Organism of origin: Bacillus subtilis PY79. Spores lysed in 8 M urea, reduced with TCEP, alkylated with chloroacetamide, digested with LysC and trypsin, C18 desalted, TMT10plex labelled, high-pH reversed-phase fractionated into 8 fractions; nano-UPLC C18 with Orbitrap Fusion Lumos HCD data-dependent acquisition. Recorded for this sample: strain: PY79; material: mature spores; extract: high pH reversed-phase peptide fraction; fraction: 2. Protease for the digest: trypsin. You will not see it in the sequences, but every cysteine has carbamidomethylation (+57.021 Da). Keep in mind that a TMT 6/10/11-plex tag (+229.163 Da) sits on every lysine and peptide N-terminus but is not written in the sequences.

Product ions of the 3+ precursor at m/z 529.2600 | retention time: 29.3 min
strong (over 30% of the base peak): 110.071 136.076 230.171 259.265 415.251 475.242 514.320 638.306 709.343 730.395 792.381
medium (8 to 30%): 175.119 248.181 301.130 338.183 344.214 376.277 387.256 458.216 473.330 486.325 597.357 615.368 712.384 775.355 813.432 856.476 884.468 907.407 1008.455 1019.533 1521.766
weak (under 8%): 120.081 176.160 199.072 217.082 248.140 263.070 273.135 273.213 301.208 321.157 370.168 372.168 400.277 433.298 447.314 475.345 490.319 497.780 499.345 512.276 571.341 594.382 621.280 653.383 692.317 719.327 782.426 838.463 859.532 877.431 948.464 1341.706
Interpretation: NAVTDM(ox)AYHYR 99%
Formula: C66[13C]4H105N18[15N]O21S
Calculated monoisotopic mass: 1584.7558 Da
Precursor mass error: +1.5 ppm
Intensity explained: 74%
Bonds covered: 10 of 10
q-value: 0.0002
Protein: UV DNA damage endonuclease (uvsE, P45864)
Location: 127-137
Species: Bacillus subtilis
Neutral mass: 1584.758 Da
Residues the ladder does not order: none
Annotation: 110.071 (imm H); 136.076 (imm Y); 175.119 (y1+); 199.072 (TD-H2O internal); 217.082 (TD internal); 230.171 (cleaved tag); 263.070 (DM(ox) internal); 273.135 (YH-CO internal); 301.130 (YH internal); 321.157 (y2-NH3+); 338.183 (y2+); 344.214 (b1+); 372.168 (AYH internal); 387.256 (a2+); 415.251 (b2+); 458.216 (y3-NH3+); 475.242 (y3+); 486.325 (a3+); 514.320 (b3+); 597.357 (b4-H2O+); 615.368 (b4+); 621.280 (y4-NH3+); 638.306 (y4+); 692.317 (y5-NH3+); 709.343 (y5+); 712.384 (b5-H2O+); 730.395 (b5+); 792.381 (y6-CH4SO+); 813.432 (b6-CH4SO+); 877.431 (b6+); 884.468 (b7-CH4SO+); 907.407 (y7-CH4SO+); 948.464 (b7+); 1008.455 (y8-CH4SO+)